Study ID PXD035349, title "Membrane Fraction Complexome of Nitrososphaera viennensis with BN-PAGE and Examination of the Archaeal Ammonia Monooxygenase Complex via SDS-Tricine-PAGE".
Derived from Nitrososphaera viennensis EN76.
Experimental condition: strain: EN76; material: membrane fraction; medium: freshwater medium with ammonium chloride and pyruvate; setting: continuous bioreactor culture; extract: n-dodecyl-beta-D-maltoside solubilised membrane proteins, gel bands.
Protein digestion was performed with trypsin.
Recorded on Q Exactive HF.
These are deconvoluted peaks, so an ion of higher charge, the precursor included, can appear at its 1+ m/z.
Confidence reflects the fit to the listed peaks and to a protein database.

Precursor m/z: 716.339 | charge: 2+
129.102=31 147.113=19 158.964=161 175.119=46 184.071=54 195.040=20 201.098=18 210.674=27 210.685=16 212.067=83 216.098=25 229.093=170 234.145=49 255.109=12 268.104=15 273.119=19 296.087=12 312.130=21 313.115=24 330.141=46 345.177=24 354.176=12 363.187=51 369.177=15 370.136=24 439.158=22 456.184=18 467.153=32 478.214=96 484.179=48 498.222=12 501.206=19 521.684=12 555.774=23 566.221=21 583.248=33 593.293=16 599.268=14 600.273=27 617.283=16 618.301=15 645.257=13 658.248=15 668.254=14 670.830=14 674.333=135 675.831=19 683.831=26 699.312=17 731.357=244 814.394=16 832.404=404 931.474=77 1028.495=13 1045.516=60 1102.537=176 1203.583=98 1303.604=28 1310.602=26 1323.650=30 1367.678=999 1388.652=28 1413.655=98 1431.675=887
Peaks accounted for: [(1431.675, "parent"), (832.404, "y8"), (731.357, "y7"), (1102.537, "y11"), (229.093, "b2"), (674.333, "y6"), (1203.583, "y12"), (478.214, "y4"), (212.067, "b2-NH3"), (931.474, "y9"), (1045.516, "y10"), (363.187, "y3"), (234.145, "y2"), (484.179, "b5-NH3"), (330.141, "b3"), (583.248, "b6-NH3"), (129.102, "y1-H2O"), (600.273, "b6"), (216.098, "int NT"), (345.177, "y3-H2O"), (370.136, "b4-NH3"), (313.115, "b3-NH3"), (312.130, "b3-H2O"), (147.113, "y1"), (273.119, "int NTG"), (501.206, "b5"), (201.098, "a2"), (593.293, "y12-H2O++"), (814.394, "y8-H2O"), (369.177, "int GPVD"), (1028.495, "y10-NH3"), (255.109, "int NTG-H2O")]
What it could be:
  NNTGNVTGPVDESK (secure)
Formula: C57H94N18O25
Theoretical neutral mass: 1430.6638 Da
Matched intensity: 61%
Bonds covered: 11 of 13
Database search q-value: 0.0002
Species: Nitrososphaera viennensis
Residues whose order the peaks leave open: P9-V10